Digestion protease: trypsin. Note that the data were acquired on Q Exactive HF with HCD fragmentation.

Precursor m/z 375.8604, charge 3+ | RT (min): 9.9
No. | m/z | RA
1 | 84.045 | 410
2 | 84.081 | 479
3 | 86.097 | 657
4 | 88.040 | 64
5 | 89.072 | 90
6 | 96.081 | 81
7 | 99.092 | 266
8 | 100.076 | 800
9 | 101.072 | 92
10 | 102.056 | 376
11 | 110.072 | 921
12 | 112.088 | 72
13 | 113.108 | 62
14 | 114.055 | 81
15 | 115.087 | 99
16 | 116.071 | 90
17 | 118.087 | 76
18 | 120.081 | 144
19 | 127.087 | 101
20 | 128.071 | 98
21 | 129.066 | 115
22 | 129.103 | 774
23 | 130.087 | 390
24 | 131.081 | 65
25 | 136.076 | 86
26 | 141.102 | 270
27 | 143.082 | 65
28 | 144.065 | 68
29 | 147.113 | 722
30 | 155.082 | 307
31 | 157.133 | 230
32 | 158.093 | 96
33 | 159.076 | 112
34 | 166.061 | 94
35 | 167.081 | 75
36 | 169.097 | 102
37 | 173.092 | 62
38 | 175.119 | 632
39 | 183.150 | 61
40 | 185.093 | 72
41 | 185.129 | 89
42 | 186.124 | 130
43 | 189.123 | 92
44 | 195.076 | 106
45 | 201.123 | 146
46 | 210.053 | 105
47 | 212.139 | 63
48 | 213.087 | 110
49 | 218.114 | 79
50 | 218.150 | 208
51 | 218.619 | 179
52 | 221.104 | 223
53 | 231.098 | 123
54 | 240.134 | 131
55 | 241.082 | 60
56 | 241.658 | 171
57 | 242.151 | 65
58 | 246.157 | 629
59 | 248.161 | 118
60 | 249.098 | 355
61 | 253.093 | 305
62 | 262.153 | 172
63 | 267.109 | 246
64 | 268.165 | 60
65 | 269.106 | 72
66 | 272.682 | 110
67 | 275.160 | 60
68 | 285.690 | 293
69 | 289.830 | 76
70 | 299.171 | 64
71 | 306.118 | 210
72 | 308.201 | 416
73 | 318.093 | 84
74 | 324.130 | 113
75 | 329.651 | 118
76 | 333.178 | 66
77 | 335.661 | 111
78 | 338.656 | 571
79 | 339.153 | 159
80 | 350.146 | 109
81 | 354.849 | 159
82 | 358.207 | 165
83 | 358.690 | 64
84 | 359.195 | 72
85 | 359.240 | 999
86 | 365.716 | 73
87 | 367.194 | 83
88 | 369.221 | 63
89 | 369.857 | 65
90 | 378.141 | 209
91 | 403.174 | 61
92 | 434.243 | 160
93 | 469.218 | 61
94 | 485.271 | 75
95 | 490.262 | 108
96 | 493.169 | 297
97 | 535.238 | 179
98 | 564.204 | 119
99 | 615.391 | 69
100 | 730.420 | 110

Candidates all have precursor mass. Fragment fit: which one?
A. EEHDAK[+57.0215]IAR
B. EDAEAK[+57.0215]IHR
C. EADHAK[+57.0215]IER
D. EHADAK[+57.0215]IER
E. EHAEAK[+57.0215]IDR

A, peptide EEHDAK[+57.0215]IAR.

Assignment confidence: 0.90
Peak assignments: 359.240 [y3]; 110.072 [imm H]; 86.097 [imm L/I]; 175.119 [y1]; 246.157 [y2]; 308.201 [y5^2]; 84.045 [imm E-H2O]; 102.056 [a1]; 493.169 [b4-H2O]; 378.141 [b3-H2O]; 434.243 [y7^2]; 231.098 [a2]; 564.204 [b5-H2O]; 324.130 [internal HDA]; 272.682 [y4^2]; 730.420 [y6]; 158.093 [y1-NH3]; 289.830 [y7^3]; 485.271 [internal DAK[+57.0215]I]; 365.716 [y6^2]; 112.088 [imm R-NH3]; 615.391 [y5]; 369.857 [p-H2O^3]; 88.040 [imm D]; 241.082 [b2-H2O]